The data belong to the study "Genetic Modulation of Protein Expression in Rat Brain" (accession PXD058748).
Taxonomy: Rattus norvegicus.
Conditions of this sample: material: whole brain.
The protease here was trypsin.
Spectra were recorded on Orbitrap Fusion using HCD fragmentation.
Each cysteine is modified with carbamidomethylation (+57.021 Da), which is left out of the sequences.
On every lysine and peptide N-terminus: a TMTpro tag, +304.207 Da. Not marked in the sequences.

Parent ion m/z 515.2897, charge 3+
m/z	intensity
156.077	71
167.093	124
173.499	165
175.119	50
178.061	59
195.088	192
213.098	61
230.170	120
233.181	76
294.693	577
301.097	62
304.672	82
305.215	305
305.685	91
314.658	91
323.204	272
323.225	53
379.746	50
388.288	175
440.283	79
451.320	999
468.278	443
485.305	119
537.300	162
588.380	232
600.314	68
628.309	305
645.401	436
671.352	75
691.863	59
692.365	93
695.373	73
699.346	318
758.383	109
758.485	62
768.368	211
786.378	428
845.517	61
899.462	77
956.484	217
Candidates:
* YCASLGHK, probability 99%
PTMs: only the fixed ones
Monoisotopic mass: 1542.8474 Da
Backbone bonds with an ion: 7 of 7
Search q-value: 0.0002
Protein match: Histone-lysine N-methyltransferase SETD7 (Setd7, A0A8I6A0F7)
Residues: 288-295
Organism: Rattus norvegicus
Measured neutral mass: 1542.847 Da
Stretches of unproven order: none
Explained peaks: 451.32 (y1), 588.38 (y2), 294.69 (y2++), 645.40 (y3), 323.20 (y3++), 758.49 (y4), 379.75 (y4++), 845.52 (y5), 468.28 (b1), 628.31 (b2), 699.35 (b3), 786.38 (b4), 899.46 (b5), 956.48 (b6), 768.37 (b4-H2O), 440.28 (a1), 600.31 (a2), 671.35 (a3), 758.38 (a4), 167.09 (GH-CO internal), 195.09 (GH internal), 305.22 (tag ion)